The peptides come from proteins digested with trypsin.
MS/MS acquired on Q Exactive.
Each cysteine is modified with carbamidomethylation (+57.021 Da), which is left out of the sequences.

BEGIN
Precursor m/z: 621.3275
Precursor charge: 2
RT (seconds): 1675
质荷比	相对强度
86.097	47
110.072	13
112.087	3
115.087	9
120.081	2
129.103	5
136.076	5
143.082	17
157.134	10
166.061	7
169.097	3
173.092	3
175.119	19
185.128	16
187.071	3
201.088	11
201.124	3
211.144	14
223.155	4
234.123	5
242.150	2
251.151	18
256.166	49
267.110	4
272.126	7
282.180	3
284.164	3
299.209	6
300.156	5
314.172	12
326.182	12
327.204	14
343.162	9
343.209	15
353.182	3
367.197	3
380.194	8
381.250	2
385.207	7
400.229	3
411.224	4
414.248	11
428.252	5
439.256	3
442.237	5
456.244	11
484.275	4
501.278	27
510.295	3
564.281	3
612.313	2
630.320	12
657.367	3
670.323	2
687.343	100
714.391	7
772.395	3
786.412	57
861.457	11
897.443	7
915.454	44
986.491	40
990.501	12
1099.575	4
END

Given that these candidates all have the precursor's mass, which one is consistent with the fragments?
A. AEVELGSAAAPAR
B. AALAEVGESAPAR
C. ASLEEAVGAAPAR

B, sequence AALAEVGESAPAR.

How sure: confident
Fragment matches:
175.119 y1
343.209 y3
414.248 y4
501.278 y5
630.320 y6
687.343 y7
786.412 y8
915.454 y9
986.491 y10
1099.575 y11
143.082 b2
256.166 b3
327.204 b4
456.244 b5
326.182 y3-NH3
897.443 y9-H2O
115.087 a2
299.209 a4
428.252 a5
157.134 internal-AL-CO
169.097 internal-AP
173.092 internal-AE-CO
185.128 internal-AL
187.071 internal-GE
201.088 internal-AE
300.156 internal-AEV
314.172 internal-LAE
385.207 internal-ALAE
86.097 immonium L/I
112.087 immonium R-NH3